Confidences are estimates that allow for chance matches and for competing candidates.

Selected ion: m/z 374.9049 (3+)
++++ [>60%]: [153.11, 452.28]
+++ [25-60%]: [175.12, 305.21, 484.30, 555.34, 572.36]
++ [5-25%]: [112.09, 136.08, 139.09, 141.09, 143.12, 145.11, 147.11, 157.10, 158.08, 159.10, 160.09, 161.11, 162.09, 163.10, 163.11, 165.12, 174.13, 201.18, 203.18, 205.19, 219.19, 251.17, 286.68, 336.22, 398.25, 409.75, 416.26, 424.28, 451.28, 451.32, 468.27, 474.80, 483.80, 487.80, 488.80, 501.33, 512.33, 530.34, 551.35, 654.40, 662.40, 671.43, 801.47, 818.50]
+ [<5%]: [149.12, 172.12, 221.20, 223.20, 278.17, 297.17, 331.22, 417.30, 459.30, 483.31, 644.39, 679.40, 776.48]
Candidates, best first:
#1 [iTRAQ8plex]-FVAGIRR (firm, 99%)
PTMs: an iTRAQ 8-plex tag on the N-terminus | Calculated monoisotopic mass: 1121.6976 Da | Precursor error: -4.2 ppm | Share of listed intensity explained: 46% | Neutral mass: 1121.693 Da
Peak labels:
175.12	y1 +R
331.22	y2 +R
501.33	y4 +GI
251.17	y4²⁺
572.36	y5 +A
286.68	y5²⁺
671.43	y6 +V
336.22	y6²⁺
452.28	b1 +[iTRAQ8plex]-F
551.35	b2 +V
679.40	b4 +AG
474.80	b6²⁺ +IR
483.31	y4-H2O
484.30	y4-NH3
555.34	y5-NH3
278.17	y5-NH3²⁺
654.40	y6-NH3
424.28	a1
398.25	int AGIR
112.09	imm R-NH3

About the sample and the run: Origin (species): Phaeodactylum tricornutum. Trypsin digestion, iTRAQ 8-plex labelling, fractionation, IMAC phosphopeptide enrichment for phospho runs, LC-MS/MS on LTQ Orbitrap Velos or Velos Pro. Sample details: material: cells. Digestion of the proteins employed trypsin. The instrument was LTQ Orbitrap Velos.